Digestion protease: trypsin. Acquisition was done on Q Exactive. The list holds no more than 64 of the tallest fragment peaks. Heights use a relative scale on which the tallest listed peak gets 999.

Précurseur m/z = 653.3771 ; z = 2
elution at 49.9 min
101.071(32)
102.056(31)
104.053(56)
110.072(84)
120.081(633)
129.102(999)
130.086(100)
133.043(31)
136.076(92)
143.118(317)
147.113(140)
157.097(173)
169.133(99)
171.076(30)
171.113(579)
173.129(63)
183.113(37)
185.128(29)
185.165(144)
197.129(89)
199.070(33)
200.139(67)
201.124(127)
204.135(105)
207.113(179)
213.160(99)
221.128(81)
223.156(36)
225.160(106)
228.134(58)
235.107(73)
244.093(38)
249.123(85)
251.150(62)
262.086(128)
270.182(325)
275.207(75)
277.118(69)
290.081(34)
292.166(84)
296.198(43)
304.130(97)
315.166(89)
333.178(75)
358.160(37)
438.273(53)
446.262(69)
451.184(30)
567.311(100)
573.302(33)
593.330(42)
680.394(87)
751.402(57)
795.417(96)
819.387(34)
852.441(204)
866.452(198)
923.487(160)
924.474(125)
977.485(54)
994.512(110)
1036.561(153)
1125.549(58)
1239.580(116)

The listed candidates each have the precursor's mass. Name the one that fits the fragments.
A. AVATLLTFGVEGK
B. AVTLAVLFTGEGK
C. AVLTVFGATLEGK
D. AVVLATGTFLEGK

Choose D, AVVLATGTFLEGK. Number of matched b and y ions: 4 for A, 5 for B, 5 for C and 11 for D.

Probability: 99%
Peak identities: immonium E = 102.056; immonium F = 120.081; y1-H2O = 129.102; y1-NH3 = 130.086; a2 = 143.118; y1 = 147.113; b2 = 171.113; y2 = 204.135; b3 = 270.182; y3-H2O = 315.166; y3 = 333.178; y4 = 446.262; y5 = 593.330; y7 = 751.402; y8 = 852.441; y9 = 923.487; y10 = 1036.561